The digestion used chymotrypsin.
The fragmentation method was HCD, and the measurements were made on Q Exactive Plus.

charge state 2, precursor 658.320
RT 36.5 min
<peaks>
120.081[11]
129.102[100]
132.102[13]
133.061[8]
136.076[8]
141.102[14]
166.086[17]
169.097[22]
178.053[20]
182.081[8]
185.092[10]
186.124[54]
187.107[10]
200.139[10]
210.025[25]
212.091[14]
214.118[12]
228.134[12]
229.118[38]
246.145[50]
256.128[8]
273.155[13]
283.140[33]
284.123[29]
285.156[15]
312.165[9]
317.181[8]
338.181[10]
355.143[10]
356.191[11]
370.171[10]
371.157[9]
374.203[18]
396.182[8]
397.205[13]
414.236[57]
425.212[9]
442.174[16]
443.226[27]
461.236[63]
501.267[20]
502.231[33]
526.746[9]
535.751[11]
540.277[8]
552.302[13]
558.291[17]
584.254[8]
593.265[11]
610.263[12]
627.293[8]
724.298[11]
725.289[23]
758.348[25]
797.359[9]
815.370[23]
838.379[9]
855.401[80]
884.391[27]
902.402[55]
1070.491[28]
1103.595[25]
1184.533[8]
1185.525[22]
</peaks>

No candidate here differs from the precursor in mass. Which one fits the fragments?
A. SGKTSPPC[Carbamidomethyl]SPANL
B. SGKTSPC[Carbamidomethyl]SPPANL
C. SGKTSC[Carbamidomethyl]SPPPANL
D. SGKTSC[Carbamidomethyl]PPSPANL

Selected: A, SGKTSPPC[Carbamidomethyl]SPANL.

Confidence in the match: confident
Peaks accounted for:
132.102	y1
141.102	internal PA-CO
169.097	internal PA
185.092	internal SP
186.124	internal GK
228.134	y2-H2O
229.118	y2-NH3
246.145	y2
256.128	b3-NH3
273.155	b3
283.140	internal PAN
317.181	y3
355.143	internal PPC[Carbamidomethyl]
356.191	b4-H2O
370.171	internal SPAN
374.203	b4
397.205	y4-NH3
414.236	y4
442.174	internal SPPC[Carbamidomethyl]
443.226	b5-H2O
461.236	b5
501.267	y5
526.746	b11-H2O 2+
535.751	b11 2+
540.277	b6-H2O
558.291	b6
584.254	b12-NH3 2+
610.263	internal PPC[Carbamidomethyl]SPA
758.348	y7
797.359	b8-H2O
815.370	b8
838.379	y8-NH3
855.401	y8
884.391	b9-H2O
902.402	b9
1070.491	b11
1184.533	b12